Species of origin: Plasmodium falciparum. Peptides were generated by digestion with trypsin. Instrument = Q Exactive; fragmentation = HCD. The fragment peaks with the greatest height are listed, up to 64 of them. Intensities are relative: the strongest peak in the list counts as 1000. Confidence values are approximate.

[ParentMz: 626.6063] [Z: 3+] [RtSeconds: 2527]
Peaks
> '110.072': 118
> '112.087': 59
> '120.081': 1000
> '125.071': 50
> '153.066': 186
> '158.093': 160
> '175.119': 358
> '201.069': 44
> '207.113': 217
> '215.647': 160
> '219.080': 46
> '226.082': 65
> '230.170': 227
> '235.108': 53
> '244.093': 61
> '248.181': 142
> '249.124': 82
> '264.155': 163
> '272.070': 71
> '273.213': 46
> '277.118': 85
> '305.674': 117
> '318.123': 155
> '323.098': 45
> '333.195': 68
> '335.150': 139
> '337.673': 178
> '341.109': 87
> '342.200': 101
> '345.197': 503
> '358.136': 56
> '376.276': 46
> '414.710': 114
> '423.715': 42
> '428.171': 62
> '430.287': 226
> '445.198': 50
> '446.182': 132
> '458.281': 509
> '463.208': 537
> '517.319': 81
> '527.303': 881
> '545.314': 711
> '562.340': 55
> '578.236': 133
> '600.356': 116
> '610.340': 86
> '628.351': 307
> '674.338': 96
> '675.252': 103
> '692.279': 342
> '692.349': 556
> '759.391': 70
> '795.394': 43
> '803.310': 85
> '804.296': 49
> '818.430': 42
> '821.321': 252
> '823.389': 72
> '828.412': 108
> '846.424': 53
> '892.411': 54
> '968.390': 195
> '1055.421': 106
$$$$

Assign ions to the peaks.
175.119 -> y(1) +R | 335.150 -> y(2) +C[+57.0215] | 463.208 -> y(3) +Q | 578.236 -> y(4) +D | 692.279 -> y(5) +N | 821.321 -> y(6) +E | 968.390 -> y(7) +F | 1055.421 -> y(8) +S | 345.197 -> b(1) +[+229.1629]-D | 458.281 -> b(2) +I | 545.314 -> b(3) +S | 692.349 -> b(4) +M[+15.9949] | 823.389 -> b(5) +M | 158.093 -> y(1)-NH3 | 318.123 -> y(2)-NH3 | 445.198 -> y(3)-H2O | 446.182 -> y(3)-NH3 | 675.252 -> y(5)-NH3 | 803.310 -> y(6)-H2O | 804.296 -> y(6)-NH3 | 527.303 -> b(3)-H2O | 628.351 -> b(4)-CH4SO | 674.338 -> b(4)-H2O | 759.391 -> b(5)-CH4SO | 846.424 -> b(6)-CH4SO | 892.411 -> b(6)-H2O | 430.287 -> a(2) | 517.319 -> a(3) | 795.394 -> a(5) | 201.069 -> internal-MS-H2O | 207.113 -> internal-SF-CO | 219.080 -> internal-MS | 226.082 -> internal-EN-H2O | 235.108 -> internal-SF | 244.093 -> internal-EN | 249.124 -> internal-FE-CO | 277.118 -> internal-FE | 358.136 -> internal-NDQ | 112.087 -> imm R-NH3 | 120.081 -> imm F | 230.170 -> tag ion

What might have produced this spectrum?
{"[+229.1629]-DISM[+15.9949]MSFENDQC[+57.0215]R": "very high, 99%"}